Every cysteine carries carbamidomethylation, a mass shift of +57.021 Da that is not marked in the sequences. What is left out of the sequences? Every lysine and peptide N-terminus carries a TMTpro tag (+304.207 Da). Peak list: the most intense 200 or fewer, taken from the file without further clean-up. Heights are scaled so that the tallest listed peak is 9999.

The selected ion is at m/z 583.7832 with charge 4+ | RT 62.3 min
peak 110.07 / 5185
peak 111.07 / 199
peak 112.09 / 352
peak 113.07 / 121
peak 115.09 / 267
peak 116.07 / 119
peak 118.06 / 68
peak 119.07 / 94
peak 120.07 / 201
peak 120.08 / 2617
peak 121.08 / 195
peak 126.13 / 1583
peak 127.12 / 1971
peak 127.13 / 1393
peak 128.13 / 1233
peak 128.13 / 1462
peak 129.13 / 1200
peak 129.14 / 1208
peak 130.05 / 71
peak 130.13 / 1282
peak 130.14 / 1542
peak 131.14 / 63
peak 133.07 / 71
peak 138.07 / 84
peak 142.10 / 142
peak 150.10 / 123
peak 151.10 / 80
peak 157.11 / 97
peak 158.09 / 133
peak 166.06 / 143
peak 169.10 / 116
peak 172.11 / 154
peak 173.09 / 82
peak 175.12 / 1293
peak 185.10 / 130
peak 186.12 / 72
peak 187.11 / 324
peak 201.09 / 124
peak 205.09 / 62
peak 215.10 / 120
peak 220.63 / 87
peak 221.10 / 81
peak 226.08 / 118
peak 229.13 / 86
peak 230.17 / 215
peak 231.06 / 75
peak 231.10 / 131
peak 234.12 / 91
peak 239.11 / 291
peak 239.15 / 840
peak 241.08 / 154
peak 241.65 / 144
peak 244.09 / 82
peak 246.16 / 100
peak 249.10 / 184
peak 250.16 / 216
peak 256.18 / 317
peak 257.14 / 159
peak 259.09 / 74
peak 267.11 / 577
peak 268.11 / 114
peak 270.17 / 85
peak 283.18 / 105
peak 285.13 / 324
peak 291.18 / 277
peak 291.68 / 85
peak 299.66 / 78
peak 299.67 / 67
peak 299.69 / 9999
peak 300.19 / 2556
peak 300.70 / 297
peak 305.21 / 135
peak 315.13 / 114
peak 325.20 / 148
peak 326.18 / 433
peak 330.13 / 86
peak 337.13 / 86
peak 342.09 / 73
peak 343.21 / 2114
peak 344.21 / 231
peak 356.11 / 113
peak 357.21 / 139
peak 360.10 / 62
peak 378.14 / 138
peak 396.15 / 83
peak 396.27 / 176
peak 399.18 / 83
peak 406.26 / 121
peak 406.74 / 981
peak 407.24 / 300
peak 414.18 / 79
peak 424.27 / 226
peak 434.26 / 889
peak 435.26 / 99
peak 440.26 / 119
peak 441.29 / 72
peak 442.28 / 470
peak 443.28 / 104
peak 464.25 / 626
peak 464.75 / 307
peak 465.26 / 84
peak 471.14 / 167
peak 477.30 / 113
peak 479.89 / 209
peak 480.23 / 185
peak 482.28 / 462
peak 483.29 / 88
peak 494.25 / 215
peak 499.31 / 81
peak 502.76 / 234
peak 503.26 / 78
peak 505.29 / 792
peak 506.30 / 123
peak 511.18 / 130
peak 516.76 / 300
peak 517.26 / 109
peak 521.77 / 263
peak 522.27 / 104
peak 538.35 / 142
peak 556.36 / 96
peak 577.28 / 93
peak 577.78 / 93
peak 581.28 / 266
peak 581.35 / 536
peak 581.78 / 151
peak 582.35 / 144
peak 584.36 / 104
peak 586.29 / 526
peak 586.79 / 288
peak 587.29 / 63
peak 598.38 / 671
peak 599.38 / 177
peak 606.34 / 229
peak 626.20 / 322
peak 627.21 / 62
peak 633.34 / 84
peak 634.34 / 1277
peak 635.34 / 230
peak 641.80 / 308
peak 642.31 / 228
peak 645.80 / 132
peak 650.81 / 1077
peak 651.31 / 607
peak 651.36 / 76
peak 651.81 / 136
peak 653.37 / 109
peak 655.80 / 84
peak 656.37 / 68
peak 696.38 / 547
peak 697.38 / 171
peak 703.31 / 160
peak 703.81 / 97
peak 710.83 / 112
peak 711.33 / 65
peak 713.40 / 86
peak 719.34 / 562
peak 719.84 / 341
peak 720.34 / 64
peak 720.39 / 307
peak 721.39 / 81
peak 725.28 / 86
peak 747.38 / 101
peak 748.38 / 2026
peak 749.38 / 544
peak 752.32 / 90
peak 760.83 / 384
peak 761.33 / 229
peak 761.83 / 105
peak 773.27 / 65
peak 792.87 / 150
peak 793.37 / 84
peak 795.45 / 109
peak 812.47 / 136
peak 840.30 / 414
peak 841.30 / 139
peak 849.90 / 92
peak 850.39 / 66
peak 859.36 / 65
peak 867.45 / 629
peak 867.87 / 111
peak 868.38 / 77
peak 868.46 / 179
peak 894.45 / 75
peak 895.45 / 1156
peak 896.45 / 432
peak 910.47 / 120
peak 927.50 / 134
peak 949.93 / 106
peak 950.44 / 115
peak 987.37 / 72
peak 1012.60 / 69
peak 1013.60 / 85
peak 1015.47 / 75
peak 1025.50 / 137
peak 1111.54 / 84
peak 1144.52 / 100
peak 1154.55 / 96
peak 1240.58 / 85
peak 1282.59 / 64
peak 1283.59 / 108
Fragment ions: y1 = 175.12, y2 = 246.16, y3 = 343.21, y3++ = 172.11, y4 = 499.31, y4++ = 250.16, y5 = 598.38, y5++ = 299.69, y6 = 713.40, y6++ = 357.21, y7 = 812.47, y7++ = 406.74, y8 = 927.50, y8++ = 464.25, y9++ = 521.77, y10++ = 586.29, y11++ = 650.81, y12++ = 719.34, y12+++ = 479.89, y13++ = 792.87, y14++ = 849.90, y16++ = 949.93, b1 = 434.26, b2 = 505.29, b3 = 634.34, b4 = 748.38, b5 = 895.45, b6++ = 516.76, b7++ = 581.28, b8++ = 645.80, b9++ = 703.31, b10++ = 760.83, b12++ = 867.87, y1-H2O = 157.11, y1-NH3 = 158.09, y2-NH3 = 229.13, y3-H2O = 325.20, y3-NH3 = 326.18, y4-NH3 = 482.28, y4-NH3++ = 241.65, y5-NH3 = 581.35, y5-NH3++ = 291.18, y6-NH3 = 696.38, y7-NH3 = 795.45, y8-NH3 = 910.47, y9-NH3 = 1025.50, y10-NH3 = 1154.55, y10-H2O++ = 577.28, y11-H2O = 1282.59, y11-NH3 = 1283.59, y11-H2O++ = 641.80, y12-NH3++ = 710.83, b6-NH3 = 1015.47, b7-NH3 = 1144.52, b10-NH3++ = 752.32, b12-NH3++ = 859.36, a1 = 406.26, a2 = 477.30, a3 = 606.34, a4 = 720.39, a5 = 867.45, internal PA = 169.10, internal AE-CO = 173.09, internal DV-CO = 187.11, internal AE = 201.09, internal DV = 215.10, internal EN-H2O = 226.08, internal DD = 231.06, internal EE-CO = 231.10, internal HE-CO = 239.11, internal EE-H2O = 241.08, internal EN = 244.09, internal HE-H2O = 249.10, internal VR = 256.18, internal FH-CO = 257.14, internal EE = 259.09, internal HE = 267.11, internal FH = 285.13, internal AEN = 315.13, internal DDV = 330.13, internal EDD-H2O = 342.09, internal EDD = 360.10, internal HEE-H2O = 378.14, internal HEE = 396.15, internal NFH = 399.18, internal FHE = 414.18, internal VRPA = 424.27, internal HEED = 511.18, imm H = 110.07, imm R-NH3 = 112.09, imm F = 120.08, tag ion = 305.21, reporter = 126.13, reporter = 127.12, reporter = 127.13, reporter = 128.13, reporter = 128.13, reporter = 129.13, reporter = 129.14, reporter = 130.13, reporter = 130.14, reporter = 131.14, imm H M+1 = 111.07, imm F M+1 = 121.08, y5-NH3++ M+1 = 291.68, y5++ M+1 = 300.19, y5++ M+2 = 300.70, y3 M+1 = 344.21, y7++ M+1 = 407.24, b1 M+1 = 435.26, y8++ M+1 = 464.75, y8++ M+2 = 465.26, y12+++ M+1 = 480.23, y4-NH3 M+1 = 483.29, b2 M+1 = 506.30, b6++ M+1 = 517.26, y9++ M+1 = 522.27, y10-H2O++ M+1 = 577.78, b7++ M+1 = 581.78, y5-NH3 M+1 = 582.35, y10++ M+1 = 586.79, y10++ M+2 = 587.29, y5 M+1 = 599.38, b3 M+1 = 635.34, y11-H2O++ M+1 = 642.31, y11++ M+1 = 651.31, y11++ M+2 = 651.81, y6-NH3 M+1 = 697.38, b9++ M+1 = 703.81, y12-NH3++ M+1 = 711.33, y12++ M+1 = 719.84, y12++ M+2 = 720.34, a4 M+1 = 721.39, b4 M+1 = 749.38, b10++ M+1 = 761.33, b10++ M+2 = 761.83, y13++ M+1 = 793.37, b12++ M+1 = 868.38, a5 M+1 = 868.46, b5 M+1 = 896.45, y16++ M+1 = 950.44
Top candidate: EAENFHEEDDVDVRPAR
Chance of being right: 0.99
Mods: only the fixed ones; Molecular formula: C92[13C]7H151N27[15N]2O36; Explained intensity: 90%; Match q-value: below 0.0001; Protein's organism: Homo sapiens; Neutral mass: 2331.104 Da

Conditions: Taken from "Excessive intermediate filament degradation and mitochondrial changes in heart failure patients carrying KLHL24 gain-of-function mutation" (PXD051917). Organism: Homo sapiens. The protease here was trypsin. The instrument was Orbitrap Exploris 480, and the fragmentation method was HCD.